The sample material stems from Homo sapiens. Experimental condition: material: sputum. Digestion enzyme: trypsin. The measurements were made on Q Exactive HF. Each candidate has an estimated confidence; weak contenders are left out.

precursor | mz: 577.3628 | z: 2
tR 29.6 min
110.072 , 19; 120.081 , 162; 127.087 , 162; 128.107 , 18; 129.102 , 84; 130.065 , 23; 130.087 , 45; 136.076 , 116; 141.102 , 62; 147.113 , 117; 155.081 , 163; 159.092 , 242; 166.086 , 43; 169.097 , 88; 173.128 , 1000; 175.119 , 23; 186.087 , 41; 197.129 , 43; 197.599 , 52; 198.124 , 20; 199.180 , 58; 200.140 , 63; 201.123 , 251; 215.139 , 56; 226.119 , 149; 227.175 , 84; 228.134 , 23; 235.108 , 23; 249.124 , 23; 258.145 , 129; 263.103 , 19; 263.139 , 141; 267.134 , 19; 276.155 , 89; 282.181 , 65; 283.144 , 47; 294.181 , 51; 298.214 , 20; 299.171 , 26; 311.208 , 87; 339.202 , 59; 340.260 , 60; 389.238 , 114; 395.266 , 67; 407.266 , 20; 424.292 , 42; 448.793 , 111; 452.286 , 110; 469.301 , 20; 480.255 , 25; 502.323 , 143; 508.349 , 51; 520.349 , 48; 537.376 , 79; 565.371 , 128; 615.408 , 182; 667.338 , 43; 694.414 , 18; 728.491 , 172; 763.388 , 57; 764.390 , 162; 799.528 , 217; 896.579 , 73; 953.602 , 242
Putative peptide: SLGPALLLLQ[Deamidated]K
Match confidence: firm, 99%
Modified residues: deamidation on Q10
Elemental formula: C54H96N12O15
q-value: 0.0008
From protein: Matrix metalloproteinase-9 (MMP9, P14780)
Protein positions: 66-76
Species: Homo sapiens
Neutral mass: 1152.711 Da
Peaks accounted for: {"a2": 173.128, "b2": 201.123, "y9": 953.602, "y7": 799.528, "y5": 615.408, "y6": 728.491, "internal GP": 155.081, "internal GP-CO": 127.087, "internal GPA": 226.119, "y4": 502.323, "b3": 258.145, "y1": 147.113, "y3": 389.238, "y8^2": 448.793, "y2": 276.155, "internal PA": 169.097, "internal LL": 227.175, "y1-H2O": 129.102, "y8": 896.579, "internal PALL": 395.266, "internal PAL": 282.181, "internal PA-CO": 141.102, "internal LLL": 340.260, "internal LGPA": 339.202, "internal LL-CO": 199.180, "internal PALLL": 508.349, "y1-NH3": 130.087, "internal LLLQ[Deamidated]": 469.301, "internal ALL": 298.214}